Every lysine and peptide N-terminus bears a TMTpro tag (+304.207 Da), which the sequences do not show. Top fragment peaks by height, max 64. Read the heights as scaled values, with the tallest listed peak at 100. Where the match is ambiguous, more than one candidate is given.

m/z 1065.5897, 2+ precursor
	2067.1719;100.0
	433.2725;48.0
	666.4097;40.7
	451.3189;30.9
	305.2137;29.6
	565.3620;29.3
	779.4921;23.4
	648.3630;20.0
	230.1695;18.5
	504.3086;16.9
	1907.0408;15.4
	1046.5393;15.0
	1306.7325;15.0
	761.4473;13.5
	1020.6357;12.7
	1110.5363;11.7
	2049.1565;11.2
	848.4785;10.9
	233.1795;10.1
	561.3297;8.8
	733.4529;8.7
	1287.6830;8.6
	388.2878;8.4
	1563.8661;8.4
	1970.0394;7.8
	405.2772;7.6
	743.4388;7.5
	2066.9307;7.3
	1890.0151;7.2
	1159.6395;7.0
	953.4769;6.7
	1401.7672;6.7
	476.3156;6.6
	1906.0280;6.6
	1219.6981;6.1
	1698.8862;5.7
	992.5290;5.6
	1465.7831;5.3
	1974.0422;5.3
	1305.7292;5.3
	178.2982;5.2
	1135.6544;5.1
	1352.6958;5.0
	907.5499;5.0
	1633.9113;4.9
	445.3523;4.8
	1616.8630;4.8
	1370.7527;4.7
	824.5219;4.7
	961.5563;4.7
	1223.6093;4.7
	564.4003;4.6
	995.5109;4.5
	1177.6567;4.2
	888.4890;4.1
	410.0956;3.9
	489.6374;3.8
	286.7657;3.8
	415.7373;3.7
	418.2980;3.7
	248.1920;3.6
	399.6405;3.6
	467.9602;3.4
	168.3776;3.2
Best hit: QAGSISM[Oxidation]DLQLTNK
Chance of being right: 0.99
Not ruled out: none close
Modifications: oxidation on M7
Formula: C78[13C]14H158N20[15N]4O30S
Theoretical neutral mass: 2129.1647 Da
Precursor mass error: +0.0 ppm
Intensity explained: 53%
Source protein: AP-1 complex subunit beta-1 (Ap1b1, O35643)
Location: 738-751
Organism: Mus musculus
Measured neutral mass: 2129.165 Da
Residues whose order the peaks leave open: none
Ions assigned: 305.2137: cleaved tag, 405.2772: a_1, 433.2725: b_1, 451.3189: y_1, 476.3156: a_2, 504.3086: b_2, 561.3297: b_3, 565.3620: y_2, 648.3630: b_4, 666.4097: y_3, 733.4529: a_5, 743.4388: b_5-H2O, 761.4473: b_5, 779.4921: y_4, 848.4785: b_6, 907.5499: y_5, 995.5109: b_7, 1020.6357: y_6, 1046.5393: b_8-CH4SO, 1110.5363: b_8, 1135.6544: y_7, 1287.6830: b_10-CH4SO, 1305.7292: y_9-CH4SO, 1352.6958: y_9-NH3, 1465.7831: y_10-NH3, 1633.9113: y_13-CH4SO

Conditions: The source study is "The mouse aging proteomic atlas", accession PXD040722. The material is from Mus musculus. Recorded for this sample: strain: C57BL/6J; genotype: wild type; mixed in run: ages 6, 15, 24 and 30 months. The proteins had been digested by trypsin. Mass spectrometer used: Orbitrap Fusion Lumos.